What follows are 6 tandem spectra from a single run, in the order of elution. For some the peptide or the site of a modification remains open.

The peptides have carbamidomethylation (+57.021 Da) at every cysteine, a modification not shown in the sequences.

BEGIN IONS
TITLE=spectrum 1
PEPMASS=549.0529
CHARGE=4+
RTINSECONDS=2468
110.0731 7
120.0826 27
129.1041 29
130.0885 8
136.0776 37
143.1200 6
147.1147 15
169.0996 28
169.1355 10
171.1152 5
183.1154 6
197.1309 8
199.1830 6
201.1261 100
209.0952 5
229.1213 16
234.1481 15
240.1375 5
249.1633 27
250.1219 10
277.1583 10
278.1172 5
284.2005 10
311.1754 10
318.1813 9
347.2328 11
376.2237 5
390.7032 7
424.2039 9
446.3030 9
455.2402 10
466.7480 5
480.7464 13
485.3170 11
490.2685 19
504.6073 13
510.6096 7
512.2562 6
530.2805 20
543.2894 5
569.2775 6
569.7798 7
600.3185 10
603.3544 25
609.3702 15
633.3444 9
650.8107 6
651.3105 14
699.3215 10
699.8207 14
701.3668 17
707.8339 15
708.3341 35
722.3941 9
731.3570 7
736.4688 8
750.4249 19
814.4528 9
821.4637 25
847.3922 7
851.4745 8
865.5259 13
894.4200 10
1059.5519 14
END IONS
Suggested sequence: TCIHPTHIVPVNSQYVISK (90%)
Precursor mass error: +18.8 ppm | Matched intensity: 25% | Organism: Carnobacterium maltaromaticum
Ion assignments:
  110.0731 imm(H)
  129.1041 y_1-H2O
  130.0885 y_1-NH3
  136.0776 imm(Y)
  147.1147 y_1
  234.1481 y_2
  311.1754 int(PVN)
  347.2328 y_3
  424.2039 b_7++
  446.3030 y_4
  480.7464 b_8++
  530.2805 b_9++
  609.3702 y_5
  847.3922 b_7
  1059.5519 b_9

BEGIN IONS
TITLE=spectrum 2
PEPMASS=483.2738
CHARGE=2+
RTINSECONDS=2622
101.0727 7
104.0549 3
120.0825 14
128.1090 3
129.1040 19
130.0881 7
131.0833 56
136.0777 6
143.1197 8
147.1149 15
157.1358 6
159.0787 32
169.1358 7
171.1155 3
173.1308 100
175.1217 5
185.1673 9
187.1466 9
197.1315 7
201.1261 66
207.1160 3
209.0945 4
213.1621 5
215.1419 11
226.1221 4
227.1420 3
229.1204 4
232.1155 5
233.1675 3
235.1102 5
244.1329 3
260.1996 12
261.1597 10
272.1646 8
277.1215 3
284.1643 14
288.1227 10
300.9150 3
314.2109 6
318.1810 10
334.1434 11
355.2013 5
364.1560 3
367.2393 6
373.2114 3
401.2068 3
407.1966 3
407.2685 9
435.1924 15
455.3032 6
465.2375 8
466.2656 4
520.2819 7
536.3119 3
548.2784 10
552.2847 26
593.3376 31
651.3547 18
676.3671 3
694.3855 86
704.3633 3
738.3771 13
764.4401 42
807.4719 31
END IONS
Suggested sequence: SAITGEFIK (99%)
Precursor mass error: +10.4 ppm | Matched intensity: 44% | Organism: Carnobacterium maltaromaticum
Ion assignments:
  120.0825 imm(F)
  129.1040 y_1-H2O
  130.0881 y_1-NH3
  131.0833 a_2
  147.1149 y_1
  159.0787 b_2
  260.1996 y_2
  272.1646 b_3
  288.1227 int(TGE)
  334.1434 int(GEF)
  355.2013 b_4-H2O
  373.2114 b_4
  401.2068 int(ITGE)
  407.2685 y_3
  435.1924 int(TGEF)
  536.3119 y_4
  593.3376 y_5
  676.3671 y_6-H2O
  694.3855 y_6
  807.4719 y_7

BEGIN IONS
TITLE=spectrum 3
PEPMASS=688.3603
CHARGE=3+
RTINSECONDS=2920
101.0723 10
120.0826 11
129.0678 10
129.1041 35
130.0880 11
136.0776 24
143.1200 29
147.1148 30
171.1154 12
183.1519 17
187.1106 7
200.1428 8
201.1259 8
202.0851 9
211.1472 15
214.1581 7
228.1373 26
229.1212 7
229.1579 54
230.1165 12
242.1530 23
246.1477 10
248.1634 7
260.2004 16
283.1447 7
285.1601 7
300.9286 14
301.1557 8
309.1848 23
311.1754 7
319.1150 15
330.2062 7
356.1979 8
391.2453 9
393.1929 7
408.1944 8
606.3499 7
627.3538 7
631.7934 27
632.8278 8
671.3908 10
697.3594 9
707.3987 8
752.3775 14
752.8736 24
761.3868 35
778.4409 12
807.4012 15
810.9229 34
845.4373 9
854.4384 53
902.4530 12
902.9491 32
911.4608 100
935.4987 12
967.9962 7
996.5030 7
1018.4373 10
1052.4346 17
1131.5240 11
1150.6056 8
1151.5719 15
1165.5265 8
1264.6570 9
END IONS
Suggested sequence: AGINSVQELTDKSEAEMIK (99%)
Precursor mass error: +16.4 ppm | Matched intensity: 63%
Ion assignments:
  101.0723 a_2
  129.0678 b_2
  129.1041 y_1-H2O
  130.0880 y_1-NH3
  143.1200 int(GI-CO)
  147.1148 y_1
  171.1154 int(GI)
  187.1106 int(SV)
  200.1428 int(IN-CO)
  202.0851 int(NS)
  214.1581 a_3
  228.1373 int(IN)
  242.1530 b_3
  260.2004 y_2
  283.1447 int(NSV-H2O)
  285.1601 int(GIN)
  301.1557 int(NSV)
  356.1979 b_4
  391.2453 y_3
  697.3594 y_12++
  752.3775 y_13-H2O++
  752.8736 y_13-NH3++
  761.3868 y_13++
  807.4012 y_7
  810.9229 y_14++
  845.4373 y_15-H2O++
  854.4384 y_15++
  902.4530 y_16-H2O++
  902.9491 y_16-NH3++
  911.4608 y_16++
  935.4987 y_8
  967.9962 y_17++
  1151.5719 y_10
  1264.6570 y_11

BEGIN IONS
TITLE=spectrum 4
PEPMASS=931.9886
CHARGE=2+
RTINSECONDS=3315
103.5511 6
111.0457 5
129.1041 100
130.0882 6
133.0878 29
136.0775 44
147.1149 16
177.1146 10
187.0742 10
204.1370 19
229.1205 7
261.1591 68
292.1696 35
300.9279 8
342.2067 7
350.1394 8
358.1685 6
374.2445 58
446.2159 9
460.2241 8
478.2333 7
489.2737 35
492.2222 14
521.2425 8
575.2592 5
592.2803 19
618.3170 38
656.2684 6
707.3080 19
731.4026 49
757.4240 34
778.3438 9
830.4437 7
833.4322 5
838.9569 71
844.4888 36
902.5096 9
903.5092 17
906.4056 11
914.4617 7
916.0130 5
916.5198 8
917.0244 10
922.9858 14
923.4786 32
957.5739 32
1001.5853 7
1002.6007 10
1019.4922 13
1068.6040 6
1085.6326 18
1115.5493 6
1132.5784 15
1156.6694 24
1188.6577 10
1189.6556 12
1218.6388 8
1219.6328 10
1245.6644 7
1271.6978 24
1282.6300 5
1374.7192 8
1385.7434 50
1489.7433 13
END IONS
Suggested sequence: ADYKNDAQLLLEDIGGK (99%)
Precursor mass error: +11.0 ppm | Matched intensity: 82% | Organism: Carnobacterium maltaromaticum
Ion assignments:
  129.1041 y_1-H2O
  130.0882 y_1-NH3
  136.0775 imm(Y)
  147.1149 y_1
  187.0742 b_2
  204.1370 y_2
  229.1205 int(DI)
  261.1591 y_3
  292.1696 int(YK)
  350.1394 b_3
  358.1685 int(LED)
  374.2445 y_4
  460.2241 b_4-H2O
  478.2333 b_4
  489.2737 y_5
  521.2425 int(DYKN)
  575.2592 b_5-NH3
  592.2803 b_5
  618.3170 y_6
  707.3080 b_6
  731.4026 y_7
  757.4240 y_14++
  778.3438 b_7
  830.4437 y_15-NH3++
  838.9569 y_15++
  844.4888 y_8
  906.4056 b_8
  922.9858 prec-H2O++
  923.4786 prec-NH3++
  957.5739 y_9
  1019.4922 b_9
  1068.6040 y_10-NH3
  1085.6326 y_10
  1115.5493 b_10-NH3
  1132.5784 b_10
  1156.6694 y_11
  1245.6644 b_11
  1271.6978 y_12
  1374.7192 b_12
  1385.7434 y_13
  1489.7433 b_13

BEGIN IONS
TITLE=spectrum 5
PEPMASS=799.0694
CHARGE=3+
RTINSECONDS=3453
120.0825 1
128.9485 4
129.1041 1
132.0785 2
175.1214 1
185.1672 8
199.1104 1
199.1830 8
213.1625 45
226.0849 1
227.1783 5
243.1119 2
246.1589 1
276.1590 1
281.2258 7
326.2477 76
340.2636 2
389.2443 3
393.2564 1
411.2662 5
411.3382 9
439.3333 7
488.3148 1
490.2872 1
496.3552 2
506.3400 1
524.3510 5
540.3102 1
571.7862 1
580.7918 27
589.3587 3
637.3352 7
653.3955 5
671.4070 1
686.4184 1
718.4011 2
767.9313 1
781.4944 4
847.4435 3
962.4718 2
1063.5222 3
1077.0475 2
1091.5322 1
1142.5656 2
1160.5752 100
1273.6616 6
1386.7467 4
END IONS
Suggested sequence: NQSTQEFIDKISESAAEIGAEK (60%); or other (40%)
Ion assignments:
  120.0825 imm(F)
  226.0849 b_2-NH3
  243.1119 b_2
  276.1590 y_2
  1077.0475 y_20++
  1091.5322 y_11

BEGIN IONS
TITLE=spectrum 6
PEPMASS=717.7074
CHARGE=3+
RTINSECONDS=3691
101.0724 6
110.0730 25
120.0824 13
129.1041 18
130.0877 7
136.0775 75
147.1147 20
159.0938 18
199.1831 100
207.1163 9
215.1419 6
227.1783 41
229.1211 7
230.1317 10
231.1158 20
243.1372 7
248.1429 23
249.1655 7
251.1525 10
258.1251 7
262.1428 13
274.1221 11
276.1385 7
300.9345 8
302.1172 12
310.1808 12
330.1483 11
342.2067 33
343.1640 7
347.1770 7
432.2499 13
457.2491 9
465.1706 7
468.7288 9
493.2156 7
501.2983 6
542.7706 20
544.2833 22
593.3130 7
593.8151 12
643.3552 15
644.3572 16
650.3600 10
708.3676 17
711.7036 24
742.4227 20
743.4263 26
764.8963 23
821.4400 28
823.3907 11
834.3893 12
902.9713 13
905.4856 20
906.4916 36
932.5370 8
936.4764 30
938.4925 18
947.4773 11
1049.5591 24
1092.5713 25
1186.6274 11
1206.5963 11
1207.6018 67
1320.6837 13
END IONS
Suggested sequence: QFAYINDLHILDFEGLDK (99%)
Precursor mass error: +14.8 ppm | Matched intensity: 47% | Organism: Carnobacterium maltaromaticum
Ion assignments:
  101.0724 a_1
  110.0730 imm(H)
  120.0824 imm(F)
  129.1041 y_1-H2O
  130.0877 y_1-NH3
  136.0775 imm(Y)
  147.1147 y_1
  229.1211 int(DL)
  248.1429 a_2
  251.1525 int(LH)
  258.1251 b_2-H2O
  262.1428 y_2
  276.1385 b_2
  330.1483 b_3-NH3
  343.1640 int(IND)
  347.1770 b_3
  432.2499 y_4
  493.2156 b_4-NH3
  542.7706 b_9-H2O++
  593.8151 y_10++
  650.3600 y_11++
  708.3676 y_6
  711.7036 prec-H2O+++
  764.8963 y_13++
  821.4400 y_14++
  823.3907 y_7
  834.3893 b_7-H2O
  902.9713 y_15++
  936.4764 y_8
  938.4925 y_16++
  947.4773 b_8-H2O
  1049.5591 y_9
  1186.6274 y_10
Likely also present: ILDWYVVSFYK, charge 2, m/z 716.89; its peaks: b_2 227.1783, y_2 310.1808, b_3 342.2067, y_3 457.2491, y_4 544.2833, y_5 643.3552, y_6 742.4227, y_7 905.4856, y_9 1206.5963

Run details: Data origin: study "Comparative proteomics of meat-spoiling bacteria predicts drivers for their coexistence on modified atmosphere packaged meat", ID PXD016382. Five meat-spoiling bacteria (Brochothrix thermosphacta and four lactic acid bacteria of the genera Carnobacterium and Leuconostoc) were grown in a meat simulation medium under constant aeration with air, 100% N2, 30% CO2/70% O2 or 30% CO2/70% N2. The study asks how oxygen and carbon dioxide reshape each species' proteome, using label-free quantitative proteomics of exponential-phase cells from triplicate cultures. Conditions of this sample: material: bacterial cells; medium: meat simulation medium; time: exponential growth phase. Protease: trypsin. Which instrument and fragmentation? Q Exactive HF-X and HCD.